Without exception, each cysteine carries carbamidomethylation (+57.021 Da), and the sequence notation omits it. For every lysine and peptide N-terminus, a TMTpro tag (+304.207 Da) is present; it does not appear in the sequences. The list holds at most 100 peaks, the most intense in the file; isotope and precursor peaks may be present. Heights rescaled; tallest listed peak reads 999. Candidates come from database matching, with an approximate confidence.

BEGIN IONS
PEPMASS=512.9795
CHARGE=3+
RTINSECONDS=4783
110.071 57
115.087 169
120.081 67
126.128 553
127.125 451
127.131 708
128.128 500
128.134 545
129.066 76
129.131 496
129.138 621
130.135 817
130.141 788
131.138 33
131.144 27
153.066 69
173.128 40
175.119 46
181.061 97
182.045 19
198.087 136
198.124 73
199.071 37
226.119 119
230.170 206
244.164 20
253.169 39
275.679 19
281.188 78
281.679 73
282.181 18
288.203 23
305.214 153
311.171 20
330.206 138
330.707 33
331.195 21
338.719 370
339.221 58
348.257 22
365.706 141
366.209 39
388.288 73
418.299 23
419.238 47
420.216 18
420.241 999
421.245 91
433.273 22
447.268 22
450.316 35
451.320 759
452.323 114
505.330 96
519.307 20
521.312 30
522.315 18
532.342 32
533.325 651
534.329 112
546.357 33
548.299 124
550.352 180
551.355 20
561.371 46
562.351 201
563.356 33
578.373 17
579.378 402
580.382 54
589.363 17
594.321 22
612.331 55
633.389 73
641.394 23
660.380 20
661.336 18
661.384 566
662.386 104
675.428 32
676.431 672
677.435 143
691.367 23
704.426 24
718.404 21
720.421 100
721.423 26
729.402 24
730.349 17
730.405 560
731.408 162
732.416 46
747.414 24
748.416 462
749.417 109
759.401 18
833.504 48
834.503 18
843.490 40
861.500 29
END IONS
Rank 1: DIQSLPQK [99%]
Mods: only the fixed ones; Elemental formula: C56[13C]14H119N13[15N]4O20; Calculated monoisotopic mass: 1535.9168 Da; Mass error: -0.1 ppm; Protein match: EH domain-containing protein 4 (EHD4, Q9H223); Location: 284-291; Protein's organism: Homo sapiens; Precursor neutral mass: 1535.917 Da
Peaks accounted for: 420.241 = b1 | 130.135 = reporter ion | 130.141 = reporter ion | 451.320 = y1 | 127.131 = reporter ion | 676.431 = y3 | 533.325 = b2 | 129.138 = reporter ion | 661.384 = b3 | 730.405 = b4-H2O | 126.128 = reporter ion | 128.134 = reporter ion | 128.128 = reporter ion | 129.131 = reporter ion | 748.416 = b4 | 127.125 = reporter ion | 579.378 = y2 | 338.719 = y3++ | 562.351 = y2-NH3 | 731.408 = b4-H2O 13C | 305.214 = intact tag | 677.435 = y3 13C | 330.206 = y3-NH3++ | 226.119 = int. PQ | 452.323 = y1 13C | 534.329 = b2 13C | 749.417 = b4 13C | 662.386 = b3 13C | 720.421 = a4 | 505.330 = a2 | 421.245 = b1 13C | 281.679 = y2-NH3++ | 198.124 = int. PQ-CO | 633.389 = a3 | 339.221 = y3++ 13C | 580.382 = y2 13C | 833.504 = a5 | 561.371 = y2-H2O | 732.416 = b4-H2O 13C2 | 843.490 = b5-H2O | 563.356 = y2-NH3 13C | 131.138 = reporter ion | 330.707 = y3-NH3++ 13C | 861.500 = b5 | 131.144 = reporter ion | 721.423 = a4 13C | 834.503 = a5 13C | 282.181 = y2-NH3++ 13C

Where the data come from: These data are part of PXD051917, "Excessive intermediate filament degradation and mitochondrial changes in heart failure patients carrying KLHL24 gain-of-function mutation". The sample derives from Homo sapiens. The digest was prepared with trypsin. Data were collected with HCD fragmentation on Orbitrap Exploris 480.